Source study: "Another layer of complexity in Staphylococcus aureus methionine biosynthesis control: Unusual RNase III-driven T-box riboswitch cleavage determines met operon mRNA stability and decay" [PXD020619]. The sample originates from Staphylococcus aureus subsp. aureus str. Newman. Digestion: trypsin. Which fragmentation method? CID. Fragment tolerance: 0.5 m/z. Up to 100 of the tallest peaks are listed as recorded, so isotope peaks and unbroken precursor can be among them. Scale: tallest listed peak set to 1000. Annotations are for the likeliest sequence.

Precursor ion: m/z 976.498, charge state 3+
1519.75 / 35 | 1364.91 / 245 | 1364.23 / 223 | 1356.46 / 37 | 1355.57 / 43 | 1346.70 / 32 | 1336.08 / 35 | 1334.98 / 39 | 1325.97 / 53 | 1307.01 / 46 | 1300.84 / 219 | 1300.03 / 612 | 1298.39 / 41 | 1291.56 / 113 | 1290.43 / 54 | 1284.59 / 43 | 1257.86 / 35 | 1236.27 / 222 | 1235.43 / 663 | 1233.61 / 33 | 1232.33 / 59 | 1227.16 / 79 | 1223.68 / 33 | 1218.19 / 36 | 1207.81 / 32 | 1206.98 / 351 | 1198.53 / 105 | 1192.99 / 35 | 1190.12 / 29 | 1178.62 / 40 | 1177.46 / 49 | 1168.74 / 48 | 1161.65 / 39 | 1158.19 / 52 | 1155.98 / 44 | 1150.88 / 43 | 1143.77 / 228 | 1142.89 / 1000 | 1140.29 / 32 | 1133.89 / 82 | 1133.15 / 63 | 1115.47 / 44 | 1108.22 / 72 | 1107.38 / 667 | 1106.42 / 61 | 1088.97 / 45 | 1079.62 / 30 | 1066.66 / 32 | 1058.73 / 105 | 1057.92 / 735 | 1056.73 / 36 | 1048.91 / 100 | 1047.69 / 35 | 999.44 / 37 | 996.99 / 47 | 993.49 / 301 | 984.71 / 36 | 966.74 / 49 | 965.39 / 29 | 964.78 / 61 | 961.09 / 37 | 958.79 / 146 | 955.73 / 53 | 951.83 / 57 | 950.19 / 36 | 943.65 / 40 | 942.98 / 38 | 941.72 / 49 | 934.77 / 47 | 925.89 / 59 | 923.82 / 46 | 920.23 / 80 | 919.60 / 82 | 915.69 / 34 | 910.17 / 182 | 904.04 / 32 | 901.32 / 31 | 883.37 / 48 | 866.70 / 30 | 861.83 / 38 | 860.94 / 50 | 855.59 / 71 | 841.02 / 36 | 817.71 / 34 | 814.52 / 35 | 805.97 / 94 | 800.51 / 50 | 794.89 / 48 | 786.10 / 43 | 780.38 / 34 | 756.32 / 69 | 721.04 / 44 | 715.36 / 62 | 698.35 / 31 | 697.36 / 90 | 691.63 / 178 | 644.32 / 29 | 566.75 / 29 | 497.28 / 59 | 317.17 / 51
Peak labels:
  644.32 b6+
  691.63 y13++
  697.36 b7-H2O+ or y7-NH3+
  715.36 b7+
  814.52 b8+
  910.17 y25+++
  919.60 y17++
  993.49 y18++
  1048.91 y19-H2O++ or y19-NH3++
  1057.92 y19++
  1107.38 y20++ or b20++
  1133.89 y21-H2O++ or b21-H2O++
  1142.89 y21++ or b21++
  1206.98 y22++
  1235.43 y23++
  1300.03 y24++
  1364.23 y25++
Matches:
1. SLEEGQAVEFEVVEGD[Carbamidomethyl]RGPQAANVVKL (35%)
2. SLEEGQAVEFEVVEGDRGPQAANVVK[Carbamidomethyl]L (30%)
The doubt is over which residue is modified.
Observed mass: 2926.472 Da